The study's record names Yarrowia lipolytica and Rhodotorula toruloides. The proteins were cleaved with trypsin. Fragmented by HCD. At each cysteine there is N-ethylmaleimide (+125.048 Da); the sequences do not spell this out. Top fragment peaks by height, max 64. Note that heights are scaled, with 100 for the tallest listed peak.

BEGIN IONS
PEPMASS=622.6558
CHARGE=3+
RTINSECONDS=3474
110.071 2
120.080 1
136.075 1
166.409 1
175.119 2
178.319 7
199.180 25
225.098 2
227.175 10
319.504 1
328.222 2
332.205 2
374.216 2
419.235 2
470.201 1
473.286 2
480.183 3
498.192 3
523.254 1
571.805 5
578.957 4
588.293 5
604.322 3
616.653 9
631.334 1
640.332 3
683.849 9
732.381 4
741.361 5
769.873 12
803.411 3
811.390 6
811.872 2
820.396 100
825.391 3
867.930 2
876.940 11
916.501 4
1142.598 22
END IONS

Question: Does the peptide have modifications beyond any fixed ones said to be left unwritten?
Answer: Yep: deamidation on N5.

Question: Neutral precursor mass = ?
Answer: 1864.946 Da, obtained as 3 × (m/z − 1.00728).

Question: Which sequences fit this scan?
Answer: LLTGN(+0.98)SHPELAQMVAQR
Estimated confidence: high, 99%
Not ruled out: -

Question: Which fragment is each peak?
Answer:
- 110.071: Imm-H
- 175.119: y1
- 199.180: a2
- 225.098: int. SH
- 227.175: b2
- 328.222: b3
- 374.216: y3
- 473.286: y4
- 571.805: y10^2
- 604.322: y5
- 616.653: prec-H2O^3
- 631.334: y11-H2O^2
- 640.332: y11^2
- 683.849: y12^2
- 732.381: y6
- 741.361: y13^2
- 769.873: y14^2
- 803.411: y7
- 811.390: y15-H2O^2
- 820.396: y15^2
- 867.930: y16-H2O^2
- 876.940: y16^2
- 916.501: y8
- 1142.598: y10

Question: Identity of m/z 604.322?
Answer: The identity of the m/z 604.322 peak is y5: the last 5 residues (MVAQR), charge 1+.

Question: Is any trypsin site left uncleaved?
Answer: Count: 0.

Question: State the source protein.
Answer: ribose-phosphate diphosphokinase (RHTO0S_04e01794g, A0A061AWN5, Rhodotorula toruloides), residues 9 to 25 (shared; other genes: 2).

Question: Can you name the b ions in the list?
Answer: b2 and b3.